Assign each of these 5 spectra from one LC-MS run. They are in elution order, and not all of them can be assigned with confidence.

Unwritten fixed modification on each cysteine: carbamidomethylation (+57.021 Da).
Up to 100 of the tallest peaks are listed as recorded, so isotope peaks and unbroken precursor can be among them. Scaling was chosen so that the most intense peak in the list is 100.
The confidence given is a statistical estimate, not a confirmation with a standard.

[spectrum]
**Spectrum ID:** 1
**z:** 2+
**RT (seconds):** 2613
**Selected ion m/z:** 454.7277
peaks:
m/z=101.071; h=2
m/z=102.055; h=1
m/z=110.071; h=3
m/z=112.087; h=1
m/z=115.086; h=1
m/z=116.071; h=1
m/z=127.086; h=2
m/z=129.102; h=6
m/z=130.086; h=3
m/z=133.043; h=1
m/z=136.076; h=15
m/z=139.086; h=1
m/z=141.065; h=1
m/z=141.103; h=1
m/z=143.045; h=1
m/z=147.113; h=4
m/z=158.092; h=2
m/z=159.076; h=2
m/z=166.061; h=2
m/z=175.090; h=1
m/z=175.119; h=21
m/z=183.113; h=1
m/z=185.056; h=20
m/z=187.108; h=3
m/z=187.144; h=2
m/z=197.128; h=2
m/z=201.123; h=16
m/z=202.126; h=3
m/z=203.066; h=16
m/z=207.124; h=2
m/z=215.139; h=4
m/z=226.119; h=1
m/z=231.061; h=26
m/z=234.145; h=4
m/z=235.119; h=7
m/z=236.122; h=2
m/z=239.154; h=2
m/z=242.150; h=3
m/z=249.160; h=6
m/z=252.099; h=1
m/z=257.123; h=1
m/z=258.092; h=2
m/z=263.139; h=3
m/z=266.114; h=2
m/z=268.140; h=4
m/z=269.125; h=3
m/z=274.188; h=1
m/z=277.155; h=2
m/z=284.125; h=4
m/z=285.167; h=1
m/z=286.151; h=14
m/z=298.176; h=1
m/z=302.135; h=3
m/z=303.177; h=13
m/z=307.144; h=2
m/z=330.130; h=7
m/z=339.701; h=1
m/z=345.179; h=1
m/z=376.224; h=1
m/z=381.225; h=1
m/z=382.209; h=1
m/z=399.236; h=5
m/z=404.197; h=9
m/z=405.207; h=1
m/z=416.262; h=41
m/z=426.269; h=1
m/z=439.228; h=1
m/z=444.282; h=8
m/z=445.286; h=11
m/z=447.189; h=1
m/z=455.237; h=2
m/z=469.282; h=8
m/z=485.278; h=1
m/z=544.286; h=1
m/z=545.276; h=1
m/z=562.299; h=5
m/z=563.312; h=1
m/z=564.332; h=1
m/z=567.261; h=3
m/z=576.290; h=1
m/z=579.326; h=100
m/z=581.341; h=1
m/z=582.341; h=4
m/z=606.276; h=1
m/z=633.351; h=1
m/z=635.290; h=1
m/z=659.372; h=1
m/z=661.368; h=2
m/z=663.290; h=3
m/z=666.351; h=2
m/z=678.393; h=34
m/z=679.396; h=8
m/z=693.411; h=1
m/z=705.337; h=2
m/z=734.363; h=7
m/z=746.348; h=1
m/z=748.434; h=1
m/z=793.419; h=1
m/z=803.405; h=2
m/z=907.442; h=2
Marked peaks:
416.262 → y4
175.119 → y1
286.151 → y3-NH3
303.177 → y3
399.236 → y4-NH3
242.150 → LGA internal
158.092 → y1-NH3
112.087 → R-NH3 immonium
793.419 → y7
102.055 → E immonium
285.167 → y3-H2O
606.276 → b5
Best candidate: DEFTLGAR
Confidence in the match: 80%

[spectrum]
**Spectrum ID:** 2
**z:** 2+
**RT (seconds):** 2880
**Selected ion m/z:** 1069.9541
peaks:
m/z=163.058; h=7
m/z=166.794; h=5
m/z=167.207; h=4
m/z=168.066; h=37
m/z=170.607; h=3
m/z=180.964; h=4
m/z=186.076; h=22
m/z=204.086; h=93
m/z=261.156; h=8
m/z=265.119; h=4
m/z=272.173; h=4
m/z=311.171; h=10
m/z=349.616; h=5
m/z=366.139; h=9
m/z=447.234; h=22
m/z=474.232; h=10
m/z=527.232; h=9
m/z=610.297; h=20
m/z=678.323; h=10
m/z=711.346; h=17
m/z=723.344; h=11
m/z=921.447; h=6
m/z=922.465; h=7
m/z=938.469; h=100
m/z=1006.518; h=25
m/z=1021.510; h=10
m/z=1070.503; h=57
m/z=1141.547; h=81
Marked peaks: none made
Best candidate: unassigned

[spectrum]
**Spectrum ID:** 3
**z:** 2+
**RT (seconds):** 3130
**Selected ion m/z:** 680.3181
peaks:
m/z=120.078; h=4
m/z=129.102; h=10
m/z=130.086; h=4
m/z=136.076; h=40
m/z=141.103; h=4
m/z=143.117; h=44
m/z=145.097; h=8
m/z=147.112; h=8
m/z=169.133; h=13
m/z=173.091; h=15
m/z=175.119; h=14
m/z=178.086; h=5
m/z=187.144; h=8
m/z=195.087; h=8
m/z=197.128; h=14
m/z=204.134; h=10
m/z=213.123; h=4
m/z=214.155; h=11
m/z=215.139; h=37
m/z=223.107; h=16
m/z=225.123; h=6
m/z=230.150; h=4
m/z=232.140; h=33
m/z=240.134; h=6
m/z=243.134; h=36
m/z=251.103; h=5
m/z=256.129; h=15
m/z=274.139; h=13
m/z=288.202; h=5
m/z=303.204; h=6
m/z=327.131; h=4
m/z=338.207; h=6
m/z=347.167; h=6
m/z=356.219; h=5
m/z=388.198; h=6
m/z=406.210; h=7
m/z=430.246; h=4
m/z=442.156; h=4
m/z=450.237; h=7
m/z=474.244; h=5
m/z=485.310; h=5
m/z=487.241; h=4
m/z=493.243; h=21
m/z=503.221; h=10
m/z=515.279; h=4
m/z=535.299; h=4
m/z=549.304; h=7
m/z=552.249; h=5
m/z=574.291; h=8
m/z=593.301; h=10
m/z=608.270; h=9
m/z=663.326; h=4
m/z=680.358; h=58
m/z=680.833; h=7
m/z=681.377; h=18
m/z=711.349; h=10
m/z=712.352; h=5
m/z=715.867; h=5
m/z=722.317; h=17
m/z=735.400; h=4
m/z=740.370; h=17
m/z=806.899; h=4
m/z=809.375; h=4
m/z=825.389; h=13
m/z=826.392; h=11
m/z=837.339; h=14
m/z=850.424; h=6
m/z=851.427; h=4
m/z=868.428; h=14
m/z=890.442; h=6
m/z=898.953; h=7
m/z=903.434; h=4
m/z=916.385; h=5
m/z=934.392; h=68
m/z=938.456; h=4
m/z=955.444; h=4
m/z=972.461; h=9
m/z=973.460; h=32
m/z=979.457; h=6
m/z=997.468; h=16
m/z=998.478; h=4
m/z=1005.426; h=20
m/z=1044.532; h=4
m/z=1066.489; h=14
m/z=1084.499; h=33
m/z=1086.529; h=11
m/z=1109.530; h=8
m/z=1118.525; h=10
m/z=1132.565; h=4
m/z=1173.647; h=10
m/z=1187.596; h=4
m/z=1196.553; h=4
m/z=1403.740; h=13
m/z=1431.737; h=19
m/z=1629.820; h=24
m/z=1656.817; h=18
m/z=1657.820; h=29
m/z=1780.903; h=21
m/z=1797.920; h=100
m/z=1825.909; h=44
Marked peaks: none made
Best candidate: none found

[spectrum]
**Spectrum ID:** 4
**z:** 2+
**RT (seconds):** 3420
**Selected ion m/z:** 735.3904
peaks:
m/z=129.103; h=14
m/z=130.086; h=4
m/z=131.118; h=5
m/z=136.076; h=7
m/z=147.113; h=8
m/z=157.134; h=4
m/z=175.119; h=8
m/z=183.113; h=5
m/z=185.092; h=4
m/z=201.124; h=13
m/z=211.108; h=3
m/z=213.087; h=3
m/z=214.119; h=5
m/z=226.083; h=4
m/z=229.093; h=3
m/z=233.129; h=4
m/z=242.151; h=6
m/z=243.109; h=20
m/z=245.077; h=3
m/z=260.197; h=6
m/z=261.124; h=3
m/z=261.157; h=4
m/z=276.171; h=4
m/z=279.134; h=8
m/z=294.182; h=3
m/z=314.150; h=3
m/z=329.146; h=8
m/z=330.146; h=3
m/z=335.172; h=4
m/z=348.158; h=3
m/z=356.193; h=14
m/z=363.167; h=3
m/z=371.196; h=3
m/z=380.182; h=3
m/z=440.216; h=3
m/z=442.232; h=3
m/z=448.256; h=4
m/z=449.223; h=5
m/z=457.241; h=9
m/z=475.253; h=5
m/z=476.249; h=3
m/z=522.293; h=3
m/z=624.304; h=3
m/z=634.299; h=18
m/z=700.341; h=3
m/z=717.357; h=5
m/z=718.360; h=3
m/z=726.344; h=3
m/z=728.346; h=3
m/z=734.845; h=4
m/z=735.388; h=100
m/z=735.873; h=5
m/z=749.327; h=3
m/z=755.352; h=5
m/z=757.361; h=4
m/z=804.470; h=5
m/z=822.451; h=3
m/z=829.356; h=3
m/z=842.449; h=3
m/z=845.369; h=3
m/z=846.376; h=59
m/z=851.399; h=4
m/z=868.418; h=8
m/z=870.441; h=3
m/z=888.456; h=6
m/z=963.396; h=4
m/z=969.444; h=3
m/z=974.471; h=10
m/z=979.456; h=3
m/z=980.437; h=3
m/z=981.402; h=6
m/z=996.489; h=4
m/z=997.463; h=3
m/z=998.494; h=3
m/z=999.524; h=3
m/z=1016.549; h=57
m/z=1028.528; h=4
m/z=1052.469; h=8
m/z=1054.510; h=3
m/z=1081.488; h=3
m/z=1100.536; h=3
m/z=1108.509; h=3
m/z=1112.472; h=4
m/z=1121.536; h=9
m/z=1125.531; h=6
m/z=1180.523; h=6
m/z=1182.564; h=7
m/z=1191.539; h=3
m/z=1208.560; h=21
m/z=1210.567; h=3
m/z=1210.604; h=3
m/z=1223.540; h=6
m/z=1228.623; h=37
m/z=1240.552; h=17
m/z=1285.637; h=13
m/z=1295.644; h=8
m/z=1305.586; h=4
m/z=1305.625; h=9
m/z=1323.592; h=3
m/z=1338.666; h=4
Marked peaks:
735.388 → precursor^2
1016.549 → y9
1228.623 → y11
129.103 → y1-H2O
147.113 → y1
242.151 → b2
260.197 → y2
804.470 → y7
130.086 → y1-NH3
1338.666 → y12-H2O
1210.567 → b11
1210.604 → y11-H2O
700.341 → PDRFPS internal
999.524 → y9-NH3
Best candidate: LQPDPDRFPSGIK
Confidence in the match: 60%

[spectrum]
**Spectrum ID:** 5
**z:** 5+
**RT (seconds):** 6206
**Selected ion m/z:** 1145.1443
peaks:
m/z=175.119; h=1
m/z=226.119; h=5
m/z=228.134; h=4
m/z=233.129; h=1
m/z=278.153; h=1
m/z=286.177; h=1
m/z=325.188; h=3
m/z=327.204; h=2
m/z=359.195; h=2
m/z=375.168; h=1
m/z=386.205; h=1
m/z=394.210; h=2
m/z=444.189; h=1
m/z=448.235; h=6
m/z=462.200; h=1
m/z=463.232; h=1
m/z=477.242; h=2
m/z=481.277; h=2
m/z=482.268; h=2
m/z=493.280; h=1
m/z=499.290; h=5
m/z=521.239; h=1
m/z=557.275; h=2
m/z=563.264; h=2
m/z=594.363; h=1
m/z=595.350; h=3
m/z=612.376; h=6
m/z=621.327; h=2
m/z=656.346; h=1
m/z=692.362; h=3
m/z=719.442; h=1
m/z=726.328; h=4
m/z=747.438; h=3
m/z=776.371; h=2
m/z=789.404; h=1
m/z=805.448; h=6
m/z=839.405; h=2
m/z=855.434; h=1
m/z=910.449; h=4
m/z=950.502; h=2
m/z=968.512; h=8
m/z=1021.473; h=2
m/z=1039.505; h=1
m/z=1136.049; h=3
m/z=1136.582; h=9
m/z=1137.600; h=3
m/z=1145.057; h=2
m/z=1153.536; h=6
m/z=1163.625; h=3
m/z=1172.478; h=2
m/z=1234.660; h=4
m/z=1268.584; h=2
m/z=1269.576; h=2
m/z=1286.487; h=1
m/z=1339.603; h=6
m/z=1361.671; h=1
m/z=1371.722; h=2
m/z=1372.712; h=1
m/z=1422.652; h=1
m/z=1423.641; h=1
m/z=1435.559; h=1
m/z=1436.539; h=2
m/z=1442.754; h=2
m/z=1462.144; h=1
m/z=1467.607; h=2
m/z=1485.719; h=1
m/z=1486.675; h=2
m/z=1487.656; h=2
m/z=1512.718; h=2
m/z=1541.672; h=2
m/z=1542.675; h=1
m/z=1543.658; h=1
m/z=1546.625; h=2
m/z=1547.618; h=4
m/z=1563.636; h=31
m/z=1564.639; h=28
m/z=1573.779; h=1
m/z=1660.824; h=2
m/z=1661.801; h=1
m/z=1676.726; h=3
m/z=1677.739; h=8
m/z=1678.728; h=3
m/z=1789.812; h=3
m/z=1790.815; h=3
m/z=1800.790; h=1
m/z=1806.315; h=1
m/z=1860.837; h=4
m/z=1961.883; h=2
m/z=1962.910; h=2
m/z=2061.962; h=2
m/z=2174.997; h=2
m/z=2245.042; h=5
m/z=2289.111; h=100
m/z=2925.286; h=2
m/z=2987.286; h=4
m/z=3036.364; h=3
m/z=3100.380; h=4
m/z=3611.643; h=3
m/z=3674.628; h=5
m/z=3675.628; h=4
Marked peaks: none made
Best candidate: unknown

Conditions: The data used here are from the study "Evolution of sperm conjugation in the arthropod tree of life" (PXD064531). The digest was prepared with trypsin. Source instrument: Orbitrap Fusion Lumos.